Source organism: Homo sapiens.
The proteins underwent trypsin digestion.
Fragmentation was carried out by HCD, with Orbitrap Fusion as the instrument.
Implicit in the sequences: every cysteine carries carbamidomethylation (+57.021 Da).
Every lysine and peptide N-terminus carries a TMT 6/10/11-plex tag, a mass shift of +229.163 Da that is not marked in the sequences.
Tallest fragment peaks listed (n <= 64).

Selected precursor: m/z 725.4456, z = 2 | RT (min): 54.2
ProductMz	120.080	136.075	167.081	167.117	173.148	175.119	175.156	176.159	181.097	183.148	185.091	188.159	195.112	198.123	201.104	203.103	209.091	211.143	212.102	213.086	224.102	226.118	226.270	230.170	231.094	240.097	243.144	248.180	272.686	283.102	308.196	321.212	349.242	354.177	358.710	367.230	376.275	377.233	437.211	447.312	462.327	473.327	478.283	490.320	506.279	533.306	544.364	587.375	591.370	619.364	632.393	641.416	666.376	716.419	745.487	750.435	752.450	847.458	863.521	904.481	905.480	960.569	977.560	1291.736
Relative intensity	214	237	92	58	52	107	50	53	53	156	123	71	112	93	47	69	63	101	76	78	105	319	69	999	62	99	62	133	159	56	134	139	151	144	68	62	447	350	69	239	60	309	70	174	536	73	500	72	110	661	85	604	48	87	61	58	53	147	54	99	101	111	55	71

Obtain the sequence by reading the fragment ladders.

In neutral form, the 2+ precursor at m/z 725.4456 has a mass of 1448.877 Da.

y series, C-terminal end first, starting from the mass of water plus a proton (19.018):
y1 376.275: +357.257 = K(+229.16)
y2 473.327: +97.052 = P
y4 750.435: +277.108 = a gap (could be N + Y, in either order)
y6 960.569: +210.134 = a gap (could be L/I + P, in either order)
Beyond the last y ion, up to the whole peptide (MH+): 489.31 = a gap (could be F + L/I, after taking off the terminal +229.16, in either order)

Beginning at a proton (1.007), read the b ions from the N-terminus:
b1 377.233: +376.226 = F with the terminal +229.16
b2 490.320: +113.087 = L/I
b3 587.375: +97.055 = P
b5 863.521: +276.146 = a gap (could be L/I + Y, in either order)
b6 977.560: +114.039 = N
Subtract the last b ion from the whole peptide (MH+, less water): 454.31 = a gap (could be K(+229.16) + P, in either order)

Between the cleavages of b 587.375 and y 750.435, by the precursor mass: 113.08 = L/I
Between the cleavages of b 863.521 and y 750.435, by the precursor mass: 163.06 = Y

The peptide matched here is FLPIYNPK; its mass is calculated as 1448.880 Da. The steps do not tell L from I, so the letters chosen there are not shown by the ladders.

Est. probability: 99%
Assigned peaks: 120.080 (Imm-F) | 136.075 (Imm-Y) | 230.170 (intact tag) | 349.242 (a1) | 376.275 (y1) | 377.233 (b1) | 462.327 (a2) | 473.327 (y2) | 490.320 (b2) | 587.375 (b3) | 750.435 (y4) | 863.521 (b5) | 960.569 (y6) | 977.560 (b6)